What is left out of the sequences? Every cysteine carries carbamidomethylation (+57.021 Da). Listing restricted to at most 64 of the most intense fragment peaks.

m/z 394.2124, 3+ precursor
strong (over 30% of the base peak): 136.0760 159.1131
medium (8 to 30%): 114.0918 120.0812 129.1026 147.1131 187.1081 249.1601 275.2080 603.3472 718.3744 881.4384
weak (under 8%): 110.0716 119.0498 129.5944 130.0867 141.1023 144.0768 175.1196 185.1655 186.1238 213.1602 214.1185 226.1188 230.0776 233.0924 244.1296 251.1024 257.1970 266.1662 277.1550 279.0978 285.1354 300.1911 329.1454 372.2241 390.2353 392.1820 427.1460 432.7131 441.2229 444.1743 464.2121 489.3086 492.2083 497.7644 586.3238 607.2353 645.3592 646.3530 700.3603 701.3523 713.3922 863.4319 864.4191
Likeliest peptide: SVLYDNVDKK
How sure: firm, 99%
Modified residues: none; Elemental formula: C52H85N13O18; Error: +1.5 ppm; Intensity explained: 89%; Backbone bonds with an ion: 8 of 9; From protein: DNA/RNA-binding protein ALBA4 (ALBA4, A0A5K1K8Y8); Position in protein: 199-208; Organism: Plasmodium falciparum; Order taken from the database: S1-V2
Peak labels: 129.10 -> y(1)-H2O, 129.59 -> y(2)-NH3++, 130.09 -> y(1)-NH3, 136.08 -> Y immonium, 147.11 -> y(1), 159.11 -> a(2), 185.17 -> internal-VL-CO, 186.12 -> internal-NV-CO, 187.11 -> b(2), 213.16 -> internal-VL, 214.12 -> internal-NV, 230.08 -> internal-DN, 244.13 -> internal-DK, 249.16 -> internal-LY-CO, 251.10 -> internal-YD-CO, 257.20 -> y(2)-H2O, 275.21 -> y(2), 277.16 -> internal-LY, 279.10 -> internal-YD, 300.19 -> b(3), 329.15 -> internal-DNV, 372.22 -> y(3)-H2O, 390.24 -> y(3), 392.18 -> internal-LYD, 432.71 -> y(7)-NH3++, 441.22 -> y(7)++, 444.17 -> internal-DNVD, 489.31 -> y(4), 492.21 -> internal-YDNV, 497.76 -> y(8)++, 586.32 -> y(5)-NH3, 603.35 -> y(5), 700.36 -> y(6)-H2O, 701.35 -> y(6)-NH3, 718.37 -> y(6), 863.43 -> y(7)-H2O, 864.42 -> y(7)-NH3, 881.44 -> y(7)

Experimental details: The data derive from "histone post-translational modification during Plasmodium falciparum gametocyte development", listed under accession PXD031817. Source species: Plasmodium falciparum 3D7. Saponin-released gametocytes lysed in Triton buffer; histones acid-extracted (0.25 M HCl), TCA-precipitated, separated by SDS-PAGE, three gel slices digested with trypsin, chymotrypsin or elastase; NanoAcquity nanoLC coupled to Q Exactive Plus Orbitrap MS/MS. Sample conditions: strain: 3D7; material: gametocytes; extract: acid-extracted histones, in-gel digest. Digested with trypsin. Instrument: Q Exactive Plus.